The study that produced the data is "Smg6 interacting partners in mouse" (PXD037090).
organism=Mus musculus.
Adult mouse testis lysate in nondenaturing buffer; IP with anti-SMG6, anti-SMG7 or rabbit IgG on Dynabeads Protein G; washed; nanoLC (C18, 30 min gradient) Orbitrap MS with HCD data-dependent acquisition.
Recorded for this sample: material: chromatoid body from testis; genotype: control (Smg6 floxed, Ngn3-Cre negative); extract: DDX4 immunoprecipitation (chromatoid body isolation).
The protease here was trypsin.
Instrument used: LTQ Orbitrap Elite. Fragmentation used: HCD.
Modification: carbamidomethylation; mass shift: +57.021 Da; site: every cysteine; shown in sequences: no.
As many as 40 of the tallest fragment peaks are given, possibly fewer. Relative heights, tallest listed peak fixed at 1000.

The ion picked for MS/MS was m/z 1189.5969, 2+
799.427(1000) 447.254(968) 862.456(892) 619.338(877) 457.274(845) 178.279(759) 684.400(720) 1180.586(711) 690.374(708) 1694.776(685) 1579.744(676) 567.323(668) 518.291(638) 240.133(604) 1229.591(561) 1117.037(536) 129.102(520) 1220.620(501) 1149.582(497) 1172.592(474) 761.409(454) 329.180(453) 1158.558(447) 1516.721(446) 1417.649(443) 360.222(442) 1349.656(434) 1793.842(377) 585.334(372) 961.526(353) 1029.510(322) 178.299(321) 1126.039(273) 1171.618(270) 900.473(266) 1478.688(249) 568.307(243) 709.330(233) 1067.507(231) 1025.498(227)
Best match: KAEKQVDTEEAGMVTAATASNVK 0.99
Error: -0.1 ppm
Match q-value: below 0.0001
Residues whose order the peaks leave open: K1-E3, G12-M13, N21-K23
Marked peaks: 360.22 is y3 | 447.25 is y4 | 518.29 is y5 | 619.34 is y6 | 690.37 is y7 | 761.41 is y8 | 862.46 is y9 | 961.53 is y10 | 1149.58 is y12 | 1220.62 is y13 | 1349.66 is y14 | 1478.69 is y15 | 1579.74 is y16 | 1694.78 is y17 | 1793.84 is y18 | 1025.50 is y20++ | 329.18 is b3 | 457.27 is b4 | 585.33 is b5 | 684.40 is b6 | 799.43 is b7 | 900.47 is b8 | 1029.51 is b9 | 1158.56 is b10 | 1229.59 is b11 | 1417.65 is b13 | 709.33 is b13++ | 1516.72 is b14 | 129.10 is y1-H2O | 1117.04 is y22-NH3++ | 567.32 is b5-H2O | 568.31 is b5-NH3 | 1180.59 is p-H2O++